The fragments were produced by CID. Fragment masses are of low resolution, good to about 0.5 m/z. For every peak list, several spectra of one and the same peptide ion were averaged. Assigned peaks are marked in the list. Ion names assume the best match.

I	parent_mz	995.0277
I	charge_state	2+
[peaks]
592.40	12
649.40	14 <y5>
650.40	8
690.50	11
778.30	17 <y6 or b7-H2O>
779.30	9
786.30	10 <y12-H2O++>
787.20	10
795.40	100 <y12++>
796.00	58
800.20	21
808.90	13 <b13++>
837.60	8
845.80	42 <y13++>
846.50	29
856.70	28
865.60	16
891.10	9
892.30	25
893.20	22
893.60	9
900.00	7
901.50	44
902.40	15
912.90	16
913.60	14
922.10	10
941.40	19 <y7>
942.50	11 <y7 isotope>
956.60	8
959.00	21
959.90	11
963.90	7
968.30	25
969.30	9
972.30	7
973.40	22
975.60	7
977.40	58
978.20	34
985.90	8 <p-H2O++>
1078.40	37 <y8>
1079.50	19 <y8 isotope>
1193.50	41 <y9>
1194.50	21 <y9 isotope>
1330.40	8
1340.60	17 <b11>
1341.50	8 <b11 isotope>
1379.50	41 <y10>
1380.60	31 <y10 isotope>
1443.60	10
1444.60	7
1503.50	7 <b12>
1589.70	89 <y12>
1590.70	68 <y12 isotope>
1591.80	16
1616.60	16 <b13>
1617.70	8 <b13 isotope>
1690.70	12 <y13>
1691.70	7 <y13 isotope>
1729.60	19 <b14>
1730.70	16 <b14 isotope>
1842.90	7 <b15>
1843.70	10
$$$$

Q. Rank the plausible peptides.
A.
- GLQTPIWDHYEYLLLK - very strong

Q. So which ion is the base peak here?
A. The peak at m/z 795.40 is assigned to y12++, which represents the last 12 residues (PIWDHYEYLLLK), charge 2+.